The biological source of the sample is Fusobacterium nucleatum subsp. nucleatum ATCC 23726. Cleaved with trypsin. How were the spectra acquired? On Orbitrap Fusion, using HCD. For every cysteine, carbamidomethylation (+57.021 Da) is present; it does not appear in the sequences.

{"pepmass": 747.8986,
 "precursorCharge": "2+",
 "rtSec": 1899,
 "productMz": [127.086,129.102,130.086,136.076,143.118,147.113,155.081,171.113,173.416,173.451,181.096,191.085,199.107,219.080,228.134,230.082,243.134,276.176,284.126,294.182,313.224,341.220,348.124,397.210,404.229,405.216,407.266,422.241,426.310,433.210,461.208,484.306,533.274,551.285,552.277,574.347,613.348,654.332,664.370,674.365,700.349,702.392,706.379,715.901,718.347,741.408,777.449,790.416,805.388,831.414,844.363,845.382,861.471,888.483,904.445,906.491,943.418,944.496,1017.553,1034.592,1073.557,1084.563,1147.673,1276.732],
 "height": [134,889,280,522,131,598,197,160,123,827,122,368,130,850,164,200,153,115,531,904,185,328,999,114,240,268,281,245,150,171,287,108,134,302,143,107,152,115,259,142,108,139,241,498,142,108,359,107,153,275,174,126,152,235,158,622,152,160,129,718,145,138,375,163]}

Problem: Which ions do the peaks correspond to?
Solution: 147.113 y1 | 294.182 y2 | 422.241 y3 | 551.285 y4 | 664.370 y5 | 777.449 y6 | 906.491 y7 | 1034.592 y8 | 1147.673 y9 | 574.347 y9(2+) | 1276.732 y10 | 219.080 b2 | 348.124 b3 | 461.208 b4 | 718.347 b6 | 1073.557 b9 | 129.102 y1-18 | 130.086 y1-17 | 404.229 y3-18 | 405.216 y3-17 | 533.274 y4-18 | 888.483 y7-18 | 1017.553 y8-17 | 155.081 b2-64 | 284.126 b3-64 | 397.210 b4-64 | 191.085 a2 | 433.210 a4 | 715.901 precursor-64(2+) | 243.134 internal EI

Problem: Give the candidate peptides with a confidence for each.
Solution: M(ox)AEIKELLEQFK (99%)

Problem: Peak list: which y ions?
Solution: y1, y2, y3, y4, y5, y6, y7, y8, y9 and y10.

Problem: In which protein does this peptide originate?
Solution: 2-hydroxyglutaryl-CoA dehydratase D-component (hgdB, D5RC19), residues 1 to 12.